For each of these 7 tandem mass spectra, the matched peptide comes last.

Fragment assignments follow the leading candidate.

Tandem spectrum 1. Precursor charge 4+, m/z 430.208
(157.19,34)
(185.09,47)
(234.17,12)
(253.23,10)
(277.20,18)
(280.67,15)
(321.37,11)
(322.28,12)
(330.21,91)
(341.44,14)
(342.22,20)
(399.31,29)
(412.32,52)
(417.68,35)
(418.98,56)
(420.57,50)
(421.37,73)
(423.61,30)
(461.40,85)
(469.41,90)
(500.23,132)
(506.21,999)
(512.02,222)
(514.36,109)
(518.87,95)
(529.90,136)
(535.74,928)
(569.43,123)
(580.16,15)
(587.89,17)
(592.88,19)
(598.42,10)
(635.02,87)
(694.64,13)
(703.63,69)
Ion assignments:
m/z 330.21: y5^2+
m/z 461.40: y7^2+ +FD
m/z 518.87: y8^2+ +D
m/z 569.43: y9^2+ +T
m/z 635.02: y10^2+ +M
m/z 423.61: y10^3+
m/z 703.63: y11^2+ +H
m/z 469.41: y11^3+
m/z 535.74: y13^3+ +AQ
m/z 399.31: b7^2+
m/z 512.02: y12^3+ or b13^3+
Call: LAQHMTDFDVTHHR[+10.0083]
Estimated probability: 99%

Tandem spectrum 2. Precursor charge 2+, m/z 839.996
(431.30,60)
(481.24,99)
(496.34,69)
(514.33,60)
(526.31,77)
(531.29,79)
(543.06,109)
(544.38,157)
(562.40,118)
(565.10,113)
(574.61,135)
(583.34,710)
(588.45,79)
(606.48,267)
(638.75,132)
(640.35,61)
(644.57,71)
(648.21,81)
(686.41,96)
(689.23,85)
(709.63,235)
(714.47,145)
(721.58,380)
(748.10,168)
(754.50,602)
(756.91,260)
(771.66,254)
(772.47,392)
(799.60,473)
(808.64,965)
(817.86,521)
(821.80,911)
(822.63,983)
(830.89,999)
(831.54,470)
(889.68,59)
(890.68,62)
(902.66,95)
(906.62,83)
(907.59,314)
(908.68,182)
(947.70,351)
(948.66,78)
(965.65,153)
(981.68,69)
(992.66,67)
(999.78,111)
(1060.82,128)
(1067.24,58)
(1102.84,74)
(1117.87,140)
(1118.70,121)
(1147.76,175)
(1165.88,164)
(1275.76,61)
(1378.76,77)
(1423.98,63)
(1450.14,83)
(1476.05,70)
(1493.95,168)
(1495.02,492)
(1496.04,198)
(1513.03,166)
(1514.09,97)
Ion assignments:
m/z 562.40: y4
m/z 908.68: y7 +K[+8.0142]PL
m/z 965.65: y8 +G
m/z 1165.88: y10 +SI
m/z 648.21: y11^2+ +E
m/z 721.58: y12^2+ +F
m/z 514.33: b4
m/z 714.47: b6 +SI
m/z 771.66: b7 +G
m/z 907.59: b8 +K[+8.0142]
m/z 1117.87: b10 +PL
m/z 1495.02: b13 +PNR[+10.0083]
m/z 748.10: b13^2+
m/z 544.38: y4-H2O
m/z 1060.82: y9-H2O
m/z 1147.76: y10-H2O
m/z 574.61: y10-H2O^2+
m/z 1423.98: y12-H2O
m/z 496.34: b4-H2O
m/z 889.68: b8-H2O
m/z 686.41: a6
m/z 583.34: b5-H2O or y10^2+
m/z 754.50: y6-H2O or b7-NH3
m/z 830.89: parent-H2O^2+
m/z 1118.70: b10 iso1
m/z 1496.04: b13 iso1
Call: K[+8.0142]TFESIGK[+8.0142]PLPNR[+10.0083]R[+10.0083]
Estimated probability: 99%

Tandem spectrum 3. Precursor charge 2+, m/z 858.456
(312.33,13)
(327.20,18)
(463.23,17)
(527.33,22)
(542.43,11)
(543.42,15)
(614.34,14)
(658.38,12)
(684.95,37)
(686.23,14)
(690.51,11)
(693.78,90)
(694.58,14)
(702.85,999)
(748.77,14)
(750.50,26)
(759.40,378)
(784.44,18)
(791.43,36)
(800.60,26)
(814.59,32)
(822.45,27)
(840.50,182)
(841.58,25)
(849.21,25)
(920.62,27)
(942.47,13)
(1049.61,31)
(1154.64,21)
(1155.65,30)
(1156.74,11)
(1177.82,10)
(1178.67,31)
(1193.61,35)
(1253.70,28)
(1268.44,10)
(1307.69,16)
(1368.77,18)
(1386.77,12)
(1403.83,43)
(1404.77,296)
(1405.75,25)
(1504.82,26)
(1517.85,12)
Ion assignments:
m/z 327.20: y3 +DGK[+8.0142]
m/z 690.51: y6 +QVK[+8.0142]
m/z 791.43: y7 +T
m/z 920.62: y8 +E
m/z 1049.61: y9 +E
m/z 1178.67: y10 +E
m/z 1404.77: y12 +PE
m/z 702.85: y12^2+
m/z 759.40: y13^2+ +I
m/z 312.33: b3 +VVI
m/z 1154.64: b10
m/z 1253.70: b11 +V
m/z 1504.82: b13 +K[+8.0142]D
m/z 1386.77: y12-H2O
m/z 693.78: y12-H2O^2+
m/z 750.50: y13-H2O^2+
m/z 1405.75: y12 iso1
Call: VVIPEEEETQVK[+8.0142]DGK[+8.0142]
Estimated probability: 99%

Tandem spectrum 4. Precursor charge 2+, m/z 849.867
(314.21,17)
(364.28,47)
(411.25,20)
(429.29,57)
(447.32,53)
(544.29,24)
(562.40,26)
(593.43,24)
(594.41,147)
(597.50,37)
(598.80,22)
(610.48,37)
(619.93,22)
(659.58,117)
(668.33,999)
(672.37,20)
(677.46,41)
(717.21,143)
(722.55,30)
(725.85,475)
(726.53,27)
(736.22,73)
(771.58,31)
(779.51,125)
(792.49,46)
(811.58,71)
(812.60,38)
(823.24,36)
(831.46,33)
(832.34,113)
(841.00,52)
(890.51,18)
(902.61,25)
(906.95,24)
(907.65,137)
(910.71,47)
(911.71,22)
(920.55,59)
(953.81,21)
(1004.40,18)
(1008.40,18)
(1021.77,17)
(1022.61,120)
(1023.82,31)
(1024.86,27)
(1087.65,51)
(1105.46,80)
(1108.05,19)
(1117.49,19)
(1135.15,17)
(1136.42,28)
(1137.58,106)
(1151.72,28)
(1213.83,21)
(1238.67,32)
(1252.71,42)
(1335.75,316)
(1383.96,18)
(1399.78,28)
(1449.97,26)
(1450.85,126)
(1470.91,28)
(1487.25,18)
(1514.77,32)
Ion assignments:
m/z 447.32: y3 +FDR[+10.0083]
m/z 594.41: y4 +F
m/z 722.55: y5 +Q
m/z 779.51: y6 +G
m/z 907.65: y7 +Q
m/z 1022.61: y8 +D
m/z 1137.58: y9 +D
m/z 1238.67: y10 +T
m/z 619.93: y10^2+
m/z 1335.75: y11 +P
m/z 668.33: y11^2+
m/z 1450.85: y12 +D
m/z 725.85: y12^2+
m/z 364.28: b3 +TFD
m/z 562.40: b5 +PT
m/z 677.46: b6 +D
m/z 792.49: b7 +D
m/z 920.55: b8 +Q
m/z 1105.46: b10 +GQ
m/z 1252.71: b11 +F
m/z 1399.78: b12 +F
m/z 1514.77: b13 +D
m/z 429.29: y3-H2O
m/z 890.51: y7-NH3
m/z 717.21: y12-H2O^2+
m/z 544.29: b5-H2O
m/z 902.61: b8-H2O
m/z 1087.65: b10-H2O
m/z 659.58: y11-H2O^2+ or b6-H2O
m/z 841.00: parent-H2O^2+
Call: TFDPTDDQGQFFDR[+10.0083]
Estimated probability: 99%

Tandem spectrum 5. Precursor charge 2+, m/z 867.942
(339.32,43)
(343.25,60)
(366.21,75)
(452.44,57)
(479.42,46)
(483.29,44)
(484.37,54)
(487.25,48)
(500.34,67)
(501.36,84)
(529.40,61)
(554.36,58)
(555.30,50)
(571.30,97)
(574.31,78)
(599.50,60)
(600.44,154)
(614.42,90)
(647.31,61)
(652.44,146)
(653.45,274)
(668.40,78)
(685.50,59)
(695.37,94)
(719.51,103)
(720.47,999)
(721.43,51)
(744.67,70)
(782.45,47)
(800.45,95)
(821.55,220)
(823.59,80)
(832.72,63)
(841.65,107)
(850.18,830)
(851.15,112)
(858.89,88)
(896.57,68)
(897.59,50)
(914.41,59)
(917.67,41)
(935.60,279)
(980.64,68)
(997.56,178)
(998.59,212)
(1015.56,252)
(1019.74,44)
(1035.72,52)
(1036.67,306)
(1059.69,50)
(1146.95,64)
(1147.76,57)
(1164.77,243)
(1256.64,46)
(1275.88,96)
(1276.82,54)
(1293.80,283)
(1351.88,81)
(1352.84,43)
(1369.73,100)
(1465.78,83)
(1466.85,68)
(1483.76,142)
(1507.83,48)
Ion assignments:
m/z 366.21: y3 +NPK[+8.0142]
m/z 479.42: y4 +L
m/z 720.47: y7 +PGS
m/z 821.55: y8 +T
m/z 935.60: y9 +N
m/z 1036.67: y10 +T
m/z 1164.77: y11 +Q
m/z 1293.80: y12 +E
m/z 1507.83: y14 +DV
m/z 343.25: b3 +LND
m/z 571.30: b5 +VE
m/z 800.45: b7 +QT
m/z 914.41: b8 +N
m/z 1015.56: b9 +T
m/z 1256.64: b12 +PGS
m/z 1369.73: b13 +L
m/z 1483.76: b14 +N
m/z 917.67: y9-H2O
m/z 554.36: b5-NH3
m/z 782.45: b7-H2O
m/z 896.57: b8-H2O
m/z 997.56: b9-H2O
m/z 998.59: b9-NH3
m/z 1351.88: b13-H2O
m/z 1465.78: b14-H2O
m/z 858.89: parent-H2O^2+
m/z 721.43: y7 iso1
Call: LNDVEQTNTPGSLNPK[+8.0142]
Estimated probability: 99%

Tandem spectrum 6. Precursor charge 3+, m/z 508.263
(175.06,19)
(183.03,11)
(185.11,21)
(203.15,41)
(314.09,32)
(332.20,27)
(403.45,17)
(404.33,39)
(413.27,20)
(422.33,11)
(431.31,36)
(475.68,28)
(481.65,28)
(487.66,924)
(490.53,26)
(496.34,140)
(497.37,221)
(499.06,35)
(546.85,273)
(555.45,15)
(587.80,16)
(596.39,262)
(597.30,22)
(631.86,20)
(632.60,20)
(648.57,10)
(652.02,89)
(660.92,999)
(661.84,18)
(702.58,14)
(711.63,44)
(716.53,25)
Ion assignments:
m/z 404.33: y7^2+
m/z 497.37: y9^2+ +GE
m/z 546.85: y10^2+ +V
m/z 596.39: y11^2+ +V
m/z 660.92: y12^2+ +E
m/z 711.63: y13^2+ +T
m/z 203.15: b2 +TT
m/z 332.20: b3 +E
m/z 431.31: b4 +V
m/z 716.53: b7 +VGE
m/z 652.02: y12-H2O^2+
m/z 314.09: b3-H2O
Call: TTEVVGEDHVTGIR[+10.0083]
Estimated probability: 99%

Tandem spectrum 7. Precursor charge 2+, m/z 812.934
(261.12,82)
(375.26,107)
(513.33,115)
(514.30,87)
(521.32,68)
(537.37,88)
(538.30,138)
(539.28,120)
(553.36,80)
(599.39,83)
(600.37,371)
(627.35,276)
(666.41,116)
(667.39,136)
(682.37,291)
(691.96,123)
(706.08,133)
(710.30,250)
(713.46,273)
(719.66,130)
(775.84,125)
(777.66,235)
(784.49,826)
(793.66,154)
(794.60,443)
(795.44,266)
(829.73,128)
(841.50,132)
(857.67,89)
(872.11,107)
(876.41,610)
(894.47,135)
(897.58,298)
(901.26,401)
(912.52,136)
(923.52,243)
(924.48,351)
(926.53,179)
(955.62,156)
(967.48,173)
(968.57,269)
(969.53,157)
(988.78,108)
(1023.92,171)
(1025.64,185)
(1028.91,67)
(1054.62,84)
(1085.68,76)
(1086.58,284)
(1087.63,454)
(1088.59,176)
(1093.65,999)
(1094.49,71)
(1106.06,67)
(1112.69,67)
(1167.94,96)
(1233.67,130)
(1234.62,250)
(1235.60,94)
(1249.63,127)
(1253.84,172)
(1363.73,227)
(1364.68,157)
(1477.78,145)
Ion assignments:
m/z 513.33: y4
m/z 600.37: y5 +S
m/z 713.46: y6 +L
m/z 784.49: y7 +A
m/z 897.58: y8 +I
m/z 1093.65: y10 +PV
m/z 1253.84: y11 +C[+57.0215]
m/z 627.35: y11^2+
m/z 691.96: y12^2+ +E
m/z 841.50: b7
m/z 912.52: b8 +A
m/z 1025.64: b9 +L
m/z 1112.69: b10 +S
m/z 710.30: b6-H2O
m/z 894.47: b8-H2O
Call: ELEC[+57.0215]PVIALSQLSR[+10.0083]
Estimated probability: 99%

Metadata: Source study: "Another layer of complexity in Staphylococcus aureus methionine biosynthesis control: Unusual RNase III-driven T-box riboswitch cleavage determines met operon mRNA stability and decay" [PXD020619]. Derived from Staphylococcus aureus subsp. aureus str. Newman. Digestion was done with trypsin. Low-resolution MS/MS; allow 0.5 m/z on fragment masses.